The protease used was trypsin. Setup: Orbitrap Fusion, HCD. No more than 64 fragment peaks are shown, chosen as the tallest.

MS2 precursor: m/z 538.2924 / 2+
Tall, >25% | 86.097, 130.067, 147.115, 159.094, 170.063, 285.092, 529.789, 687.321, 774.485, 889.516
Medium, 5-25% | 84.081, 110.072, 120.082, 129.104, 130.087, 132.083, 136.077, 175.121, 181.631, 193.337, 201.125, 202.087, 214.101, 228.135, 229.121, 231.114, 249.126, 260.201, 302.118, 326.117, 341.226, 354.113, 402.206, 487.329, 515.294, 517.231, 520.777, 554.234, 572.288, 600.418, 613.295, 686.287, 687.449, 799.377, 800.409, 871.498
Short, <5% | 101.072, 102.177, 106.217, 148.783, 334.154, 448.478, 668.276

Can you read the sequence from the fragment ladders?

The 2+ precursor ion, m/z 538.2924, has neutral mass 1074.570 Da.

The y ions, taken from the C-terminus, build up from water plus a proton (19.018):
y1 147.115: +128.097 = K
y2 260.201: +113.086 = L/I
y4 487.329: +227.128 = perhaps A + R, or L/I + N, or Q + V (order unknown)
y5 600.418: +113.089 = L/I
y6 687.449: +87.031 = S
y7 774.485: +87.036 = S
y8 889.516: +115.031 = D
The whole peptide (MH+) lies 186.06 above the last y ion, matching W

These singly charged ions give only part of the sequence: WDSSL{227.128}LK. L is written for L/I.

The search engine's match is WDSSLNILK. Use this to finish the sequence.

227.128 = NI (calculated 227.127)
Calculated mass 1074.571 Da; observed 1074.570 Da.

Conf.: 0.99
Labelled peaks: 84.081 is immonium K-NH3, 86.097 is immonium L/I, 129.104 is y_1-H2O, 130.087 is y_1-NH3, 147.115 is y_1, 159.094 is immonium W, 201.125 is internal-SL, 260.201 is y_2, 302.118 is b_2, 341.226 is internal-LNI, 402.206 is internal-SSLN, 487.329 is y_4, 529.789 is precursor-NH3 2+, 600.418 is y_5, 686.287 is b_6-NH3, 687.449 is y_6, 774.485 is y_7, 799.377 is b_7-NH3, 871.498 is y_8-H2O, 889.516 is y_8